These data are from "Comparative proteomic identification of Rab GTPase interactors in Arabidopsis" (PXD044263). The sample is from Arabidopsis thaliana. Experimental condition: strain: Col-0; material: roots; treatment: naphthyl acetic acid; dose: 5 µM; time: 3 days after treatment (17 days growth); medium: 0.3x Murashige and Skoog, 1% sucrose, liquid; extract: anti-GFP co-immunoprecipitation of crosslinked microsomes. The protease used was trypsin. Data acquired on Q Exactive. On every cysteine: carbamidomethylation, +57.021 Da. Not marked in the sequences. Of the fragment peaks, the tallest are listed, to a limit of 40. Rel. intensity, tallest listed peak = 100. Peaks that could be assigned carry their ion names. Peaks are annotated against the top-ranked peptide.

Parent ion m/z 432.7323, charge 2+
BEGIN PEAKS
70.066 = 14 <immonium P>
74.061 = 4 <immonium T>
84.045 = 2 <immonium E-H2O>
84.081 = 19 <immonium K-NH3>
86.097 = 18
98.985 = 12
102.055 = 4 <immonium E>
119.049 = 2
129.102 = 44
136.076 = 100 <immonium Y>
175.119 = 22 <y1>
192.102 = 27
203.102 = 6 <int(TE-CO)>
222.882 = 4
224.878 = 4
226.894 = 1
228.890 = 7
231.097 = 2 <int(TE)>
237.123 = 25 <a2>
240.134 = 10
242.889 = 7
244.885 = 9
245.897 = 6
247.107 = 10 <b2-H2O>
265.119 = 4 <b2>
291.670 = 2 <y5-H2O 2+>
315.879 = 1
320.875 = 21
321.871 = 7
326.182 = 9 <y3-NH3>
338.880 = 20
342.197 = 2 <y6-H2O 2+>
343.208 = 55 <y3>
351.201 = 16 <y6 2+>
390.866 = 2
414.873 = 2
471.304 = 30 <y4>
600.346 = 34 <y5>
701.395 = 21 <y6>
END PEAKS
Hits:
1. YTEKPAR | 99%
Monoisotopic mass: 863.4501 Da | Matched intensity: 65% | Observed mass: 863.450 Da | Order not fixed by the main ion series: P5-A6